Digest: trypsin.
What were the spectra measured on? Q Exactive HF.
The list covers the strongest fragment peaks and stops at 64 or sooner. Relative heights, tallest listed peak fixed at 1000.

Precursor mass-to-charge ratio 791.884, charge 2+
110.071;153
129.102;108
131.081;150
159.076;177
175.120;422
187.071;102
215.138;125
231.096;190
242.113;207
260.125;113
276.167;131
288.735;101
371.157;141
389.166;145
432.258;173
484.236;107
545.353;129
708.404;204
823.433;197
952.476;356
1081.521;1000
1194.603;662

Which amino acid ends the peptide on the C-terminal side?
Residue: arginine (R).

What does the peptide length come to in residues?
Residue count: 14.

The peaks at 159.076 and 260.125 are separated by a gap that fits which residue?
The spacing of 101.049 matches threonine (T), whose residue mass is 101.048.

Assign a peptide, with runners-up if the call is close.
SATELEEDYLGVTR, probability 0.99

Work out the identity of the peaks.
y9 1081.52; y10 1194.60; y1 175.12; y8 952.48; b3-H2O 242.11; y6 708.40; y7 823.43; int. TE 231.10; b2 159.08; y4 432.26; a2 131.08; b4 389.17; b4-H2O 371.16; y2 276.17; b3 260.13; b5-H2O 484.24

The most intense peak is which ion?
Peak m/z 1081.521 -> y9: the last 9 residues (EEDYLGVTR), charge 1+.

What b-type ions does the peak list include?
b2, b3 and b4.

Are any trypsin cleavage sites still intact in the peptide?
Zero missed sites.

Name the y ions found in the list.
y1, y2, y4, y6, y7, y8, y9 and y10.